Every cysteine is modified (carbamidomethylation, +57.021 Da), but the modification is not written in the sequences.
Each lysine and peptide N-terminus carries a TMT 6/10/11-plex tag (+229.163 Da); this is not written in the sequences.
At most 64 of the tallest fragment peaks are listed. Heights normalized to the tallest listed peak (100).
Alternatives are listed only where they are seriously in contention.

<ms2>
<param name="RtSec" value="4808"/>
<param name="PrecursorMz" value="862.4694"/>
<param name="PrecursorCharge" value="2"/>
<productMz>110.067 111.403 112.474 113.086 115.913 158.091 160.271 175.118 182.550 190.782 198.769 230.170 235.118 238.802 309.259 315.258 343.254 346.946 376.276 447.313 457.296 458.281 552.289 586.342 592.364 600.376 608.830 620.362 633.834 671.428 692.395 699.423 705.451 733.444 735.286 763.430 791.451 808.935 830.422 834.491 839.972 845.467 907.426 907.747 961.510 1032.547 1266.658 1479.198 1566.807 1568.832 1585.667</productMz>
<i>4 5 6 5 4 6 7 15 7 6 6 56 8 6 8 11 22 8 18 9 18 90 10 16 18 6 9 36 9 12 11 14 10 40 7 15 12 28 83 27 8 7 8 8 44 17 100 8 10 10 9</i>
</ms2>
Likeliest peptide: IDPHAPNEILYGR
ID confidence: near certain, 99%
Modifications: only the fixed ones | Molecular formula: C75[13C]4H123N20[15N]O22 | Monoisotopic mass: 1722.9256 Da | Mass error: -0.8 ppm | Share of listed intensity explained: 45% | Bond coverage: 7 of 12 | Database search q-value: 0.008 | Protein's organism: Felis catus | Precursor neutral mass: 1722.924 Da | Residues whose order the peaks leave open: P3-H4, P6-E8, L10-G12
Peak annotations: 158.091 = y1-NH3; 175.118 = y1; 230.170 = whole tag; 315.258 = a1; 343.254 = b1; 458.281 = b2; 552.289 = b8 2+; 608.830 = b9 2+; 633.834 = y11 2+; 692.395 = b4; 763.430 = b5; 961.510 = y8; 1032.547 = y9; 1266.658 = y11

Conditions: Sample from Felis catus. The enzyme used for digestion was trypsin. The mass spectrometer was Orbitrap Fusion Lumos.